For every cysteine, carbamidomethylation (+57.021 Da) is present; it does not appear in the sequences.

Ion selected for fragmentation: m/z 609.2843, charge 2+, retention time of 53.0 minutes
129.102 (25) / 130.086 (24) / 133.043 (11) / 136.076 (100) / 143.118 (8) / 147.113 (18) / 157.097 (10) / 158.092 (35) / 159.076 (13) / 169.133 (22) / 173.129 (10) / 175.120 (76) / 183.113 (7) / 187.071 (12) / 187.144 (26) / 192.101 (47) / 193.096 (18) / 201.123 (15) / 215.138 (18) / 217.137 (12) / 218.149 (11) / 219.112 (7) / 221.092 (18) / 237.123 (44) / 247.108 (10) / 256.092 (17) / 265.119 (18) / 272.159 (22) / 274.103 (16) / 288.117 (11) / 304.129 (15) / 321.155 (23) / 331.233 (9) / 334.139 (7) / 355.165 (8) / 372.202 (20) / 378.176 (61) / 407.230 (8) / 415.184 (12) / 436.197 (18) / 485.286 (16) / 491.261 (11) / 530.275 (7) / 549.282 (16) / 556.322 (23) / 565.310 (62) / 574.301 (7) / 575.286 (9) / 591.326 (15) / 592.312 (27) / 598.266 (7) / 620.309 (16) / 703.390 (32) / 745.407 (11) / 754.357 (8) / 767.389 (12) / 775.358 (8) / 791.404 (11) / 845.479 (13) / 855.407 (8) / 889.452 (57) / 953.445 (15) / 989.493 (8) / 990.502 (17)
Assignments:
m/z 175.120: y1 +R
m/z 436.197: y4 +GGM(ox)
m/z 549.282: y5 +L
m/z 767.389: y7 +FA
m/z 953.445: y9 +GE
m/z 265.119: b2 +YT
m/z 158.092: y1-NH3
m/z 372.202: y4-CH4SO
m/z 485.286: y5-CH4SO
m/z 556.322: y6-CH4SO
m/z 703.390: y7-CH4SO
m/z 889.452: y9-CH4SO
m/z 990.502: y10-CH4SO
m/z 247.108: b2-H2O
m/z 304.129: b3-H2O
m/z 237.123: a2
m/z 288.117: internal TGE
m/z 334.139: internal GEF
m/z 136.076: immonium Y
Leading candidate: YTGEFALGGM(ox)R
Estimated confidence: 0.99
PTMs: oxidation on M10 | Formula: C53H80N14O17S | Monoisotopic mass: 1216.5547 Da | Share of listed intensity explained: 43% | Cleavages seen: 5 of 10 | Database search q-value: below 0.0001 | From protein: TonB-dependent receptor (Rmet_4565, Q1LEJ9) | Species: Cupriavidus metallidurans | Precursor neutral mass: 1216.554 Da | Stretches of unproven order: Y1-T2, G3-E4, F5-A6, G8-M10

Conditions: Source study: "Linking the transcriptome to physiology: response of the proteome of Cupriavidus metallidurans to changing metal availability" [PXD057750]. Sample source (organism): Cupriavidus metallidurans CH34. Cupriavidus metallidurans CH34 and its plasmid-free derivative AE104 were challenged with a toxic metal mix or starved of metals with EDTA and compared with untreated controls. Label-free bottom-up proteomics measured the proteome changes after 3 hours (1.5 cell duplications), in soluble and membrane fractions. Recorded for this sample: medium: Tris-buffered mineral salt medium with sodium gluconate. The sample was digested using trypsin. These are HCD spectra acquired on Orbitrap Exploris 480.